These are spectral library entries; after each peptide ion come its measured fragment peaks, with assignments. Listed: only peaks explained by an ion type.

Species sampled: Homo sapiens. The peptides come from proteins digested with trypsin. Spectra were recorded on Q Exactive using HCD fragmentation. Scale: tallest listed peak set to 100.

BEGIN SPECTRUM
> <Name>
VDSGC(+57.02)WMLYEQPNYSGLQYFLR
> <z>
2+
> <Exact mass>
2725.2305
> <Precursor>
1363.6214
| mz | Intensity | assignment |
| ----- | ----- | ----- |
| 133.04 | 3 | imm C(cam) |
| 136.08 | 2 | imm Y |
| 159.09 | 4 | imm W |
| 175.12 | 7 | y1 |
| 218.06 | 2 | internal GC(+57.02) |
| 288.20 | 5 | y2 |
| 290.13 | 2 | internal WM-CO |
| 305.09 | 8 | internal SGC(+57.02) |
| 318.13 | 5 | internal WM |
| 319.12 | 3 | internal C(+57.02)W-CO |
| 347.12 | 4 | internal C(+57.02)W |
| 375.17 | 2 | internal PNY |
| 404.14 | 4 | internal GC(+57.02)W |
| 420.12 | 4 | internal DSGC(+57.02) |
| 431.21 | 3 | internal WML |
| 435.27 | 7 | y3 |
| 478.16 | 4 | internal C(+57.02)WM |
| 491.17 | 3 | internal SGC(+57.02)W |
| 519.19 | 4 | b5 |
| 535.18 | 2 | internal GC(+57.02)WM |
| 598.34 | 9 | y4 |
| 677.28 | 4 | a6 |
| 687.26 | 2 | b6-H2O |
| 705.27 | 6 | b6 |
| 726.40 | 8 | y5 |
| 808.31 | 2 | a7 |
| 818.30 | 2 | b7-H2O |
| 836.31 | 8 | b7 |
| 839.48 | 2 | y6 |
| 896.50 | 8 | y7 |
| 921.40 | 2 | a8 |
| 931.38 | 2 | b8-H2O |
| 949.39 | 5 | b8 |
| 983.53 | 15 | y8 |
| 1112.45 | 3 | b9 |
| 1146.60 | 7 | y9 |
| 1260.64 | 5 | y10 |
| 1339.68 | 2 | y11-H2O |
| 1340.67 | 5 | y11-NH3 |
| 1357.69 | 100 | y11 |
| 1467.74 | 3 | y12-H2O |
| 1468.73 | 9 | y12-NH3 |
| 1485.75 | 27 | y12 |
| 1596.78 | 3 | y13-H2O |
| 1597.78 | 5 | y13-NH3 |
| 1614.79 | 36 | y13 |
| 1760.83 | 4 | y14-NH3 |
| 1777.86 | 44 | y14 |
| 1873.91 | 2 | y15-NH3 |
| 1890.95 | 21 | y15 |
| 1891.94 | 26 | y15 isotope |
| 2021.99 | 10 | y16 |
| 2208.07 | 3 | y17 |
END SPECTRUM
Estimated confidence: confident, 99%